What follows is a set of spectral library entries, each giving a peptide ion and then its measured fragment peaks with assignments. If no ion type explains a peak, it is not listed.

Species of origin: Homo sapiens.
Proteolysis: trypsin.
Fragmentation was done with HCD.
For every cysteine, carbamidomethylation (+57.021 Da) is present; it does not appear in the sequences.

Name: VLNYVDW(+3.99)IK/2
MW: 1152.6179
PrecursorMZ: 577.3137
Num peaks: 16
129.102 14 y1-H2O+
130.087 10 y1-NH3+
136.076 33 Imm-Y
147.113 19 y1+
185.165 100 a2+
213.160 28 b2+
228.136 11 LN internal
260.198 9 y2+
306.110 12 DW(+3.99) internal
450.276 10 y3+
565.302 22 y4+
664.364 21 y5+
827.430 26 y6+
924.452 9 y7-NH3+
941.476 57 y7+
1054.560 13 y8+
Certainty: fairly high, 90%

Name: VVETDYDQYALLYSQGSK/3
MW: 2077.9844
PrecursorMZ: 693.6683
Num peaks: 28
171.149 51 a2+
199.144 27 b2+
216.099 7 SQ internal
234.145 6 y2+
244.093 7 DQ internal
251.103 8 YS internal
279.098 7 DY internal
291.166 21 y3+
328.114 6 ETD-H2O internal
328.186 6 b3+
346.125 7 ETD internal
402.200 10 y4-NH3+
407.157 8 YDQ internal
419.225 14 y4+
506.257 58 y5+
544.263 17 b5+
651.311 7 y6-H2O+
669.320 100 y6+
707.330 9 b6+
782.403 65 y7+
822.356 11 b7+
895.488 50 y8+
932.405 6 b8-H2O+
950.411 33 b8+
966.528 34 y9+
1113.482 8 b9+
1129.587 9 y10+
1184.505 6 b10+
Certainty: high, 99%